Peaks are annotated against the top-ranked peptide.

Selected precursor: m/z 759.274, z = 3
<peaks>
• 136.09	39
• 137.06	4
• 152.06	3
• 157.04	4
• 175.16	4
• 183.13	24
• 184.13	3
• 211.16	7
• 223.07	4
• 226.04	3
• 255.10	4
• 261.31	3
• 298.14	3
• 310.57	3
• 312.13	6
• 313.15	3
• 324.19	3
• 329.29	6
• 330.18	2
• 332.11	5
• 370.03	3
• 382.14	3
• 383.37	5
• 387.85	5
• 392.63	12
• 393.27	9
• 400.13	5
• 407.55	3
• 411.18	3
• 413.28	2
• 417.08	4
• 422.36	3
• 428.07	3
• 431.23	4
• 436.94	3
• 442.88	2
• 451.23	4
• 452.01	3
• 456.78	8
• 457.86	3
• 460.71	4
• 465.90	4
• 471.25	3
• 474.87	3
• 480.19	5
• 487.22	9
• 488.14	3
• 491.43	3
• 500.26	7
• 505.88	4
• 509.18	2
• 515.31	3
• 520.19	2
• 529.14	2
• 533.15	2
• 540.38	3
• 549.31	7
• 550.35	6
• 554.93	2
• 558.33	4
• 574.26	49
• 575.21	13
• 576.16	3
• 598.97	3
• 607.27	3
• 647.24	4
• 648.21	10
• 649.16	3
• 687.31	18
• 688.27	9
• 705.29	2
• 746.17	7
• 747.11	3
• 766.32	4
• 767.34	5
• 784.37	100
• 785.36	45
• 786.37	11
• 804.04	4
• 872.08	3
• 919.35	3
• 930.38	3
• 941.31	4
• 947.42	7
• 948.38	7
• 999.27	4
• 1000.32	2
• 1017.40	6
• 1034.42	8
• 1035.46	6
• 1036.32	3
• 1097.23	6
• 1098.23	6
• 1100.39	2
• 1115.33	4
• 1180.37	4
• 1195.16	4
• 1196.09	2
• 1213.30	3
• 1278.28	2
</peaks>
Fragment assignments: 175.16 (y1 +R) | 400.13 (y4 +AGP) | 487.22 (y5 +S) | 574.26 (y6 +S) | 687.31 (y7 +I) | 784.37 (y8 +P) | 392.63 (y8^2) | 947.42 (y9 +Y) | 1034.42 (y10 +S) | 411.18 (b3 +S(ph)RS) | 255.10 (y2-NH3) | 312.13 (y3-NH3) | 382.14 (y4-H2O) | 767.34 (y8-NH3) | 226.04 (b2-H3PO4) | 480.19 (b4-H3PO4) | 529.14 (b9-H3PO4^2) | 136.09 (immonium Y) | 488.14 (y5+i) | 575.21 (y6+i) | 785.36 (y8+i) | 1035.46 (y10+i)
Top candidate: S(ph)RSS(ph)S(ph)VGSS(ph)SSYPISSAGPR, 0.25; or SRS(ph)S(ph)S(ph)VGS(ph)SSSYPISSAGPR, 0.25; or S(ph)RSS(ph)S(ph)VGS(ph)SSSYPISSAGPR, 0.20; or S(ph)RSS(ph)S(ph)VGSSS(ph)SYPISSAGPR, 0.10; or another sequence or form, 0.20
The doubt is over which residue is modified.
Species: Mus musculus; Measured neutral mass: 2274.800 Da

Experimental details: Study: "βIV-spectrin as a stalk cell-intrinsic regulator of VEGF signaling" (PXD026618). Organism: Mus musculus. Experimental condition: material: endothelial cells; extract: phosphopeptide enrichment, TiO2. Measurements were performed with Orbitrap Fusion Lumos as the instrument. Fragment tolerance: 0.5 m/z.